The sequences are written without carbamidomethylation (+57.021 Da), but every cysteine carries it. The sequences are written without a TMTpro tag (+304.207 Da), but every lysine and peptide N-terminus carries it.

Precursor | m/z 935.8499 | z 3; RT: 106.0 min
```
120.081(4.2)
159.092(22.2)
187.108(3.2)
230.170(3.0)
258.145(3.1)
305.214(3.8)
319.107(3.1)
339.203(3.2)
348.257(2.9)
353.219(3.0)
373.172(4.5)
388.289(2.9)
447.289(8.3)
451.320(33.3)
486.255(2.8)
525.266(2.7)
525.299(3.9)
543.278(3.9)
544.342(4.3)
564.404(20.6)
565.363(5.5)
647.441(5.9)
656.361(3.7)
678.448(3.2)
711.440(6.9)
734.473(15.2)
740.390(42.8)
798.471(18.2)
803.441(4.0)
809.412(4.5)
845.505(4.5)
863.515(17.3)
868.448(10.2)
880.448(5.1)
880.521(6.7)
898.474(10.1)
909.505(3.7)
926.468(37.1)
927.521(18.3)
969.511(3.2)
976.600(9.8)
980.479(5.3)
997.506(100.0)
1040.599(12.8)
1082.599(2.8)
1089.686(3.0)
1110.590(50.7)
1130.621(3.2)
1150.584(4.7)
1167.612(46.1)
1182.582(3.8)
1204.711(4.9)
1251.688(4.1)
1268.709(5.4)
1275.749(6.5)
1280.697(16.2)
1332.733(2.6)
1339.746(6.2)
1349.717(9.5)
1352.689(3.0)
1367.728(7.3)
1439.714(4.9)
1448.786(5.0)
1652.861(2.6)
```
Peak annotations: [(159.092, "imm W"), (187.108, "internal SV"), (258.145, "internal GLS"), (305.214, "whole tag"), (373.172, "internal SVAD"), (451.320, "y1"), (525.299, "b2"), (564.404, "y2"), (647.441, "y3-64"), (711.440, "y3"), (734.473, "y4-64"), (740.390, "b4"), (798.471, "y4"), (863.515, "y5-64"), (898.474, "a5"), (909.505, "y5-18"), (926.468, "b5"), (927.521, "y5"), (969.511, "a6"), (976.600, "y6-64"), (980.479, "b6-17"), (997.506, "b6"), (1040.599, "y6"), (1082.599, "a7"), (1089.686, "y7-64"), (1110.590, "b7"), (1150.584, "b8-17"), (1167.612, "b8"), (1204.711, "y8-64"), (1251.688, "y8-17"), (1268.709, "y8"), (1275.749, "y9-64"), (1280.697, "b9"), (1339.746, "y9"), (1349.717, "b10-18"), (1367.728, "b10"), (1448.786, "b11-18"), (1652.861, "b13")]
What it could be:
#1 GYTNWAIGLSVADLIESM(ox)LK, 0.99
Molecular formula: C115[13C]14H207N25[15N]4O37S; Precursor error: -0.0 ppm; Backbone bonds with an ion: 17 of 19; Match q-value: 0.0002; Protein match: L-lactate dehydrogenase B chain (Ldhb, P42123); Residues: 247-266; Protein's organism: Rattus norvegicus

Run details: Sample: Rattus norvegicus. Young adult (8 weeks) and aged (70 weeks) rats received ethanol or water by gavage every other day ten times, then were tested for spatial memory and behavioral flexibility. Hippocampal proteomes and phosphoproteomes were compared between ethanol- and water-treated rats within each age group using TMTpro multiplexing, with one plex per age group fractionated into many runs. Experimental condition: material: hippocampus; time: young adult (8 weeks old at start); tmt mix: ethanol gavage and water gavage rats; fraction: 23. Protease for the digest: trypsin. Acquisition instrument: Q Exactive HF.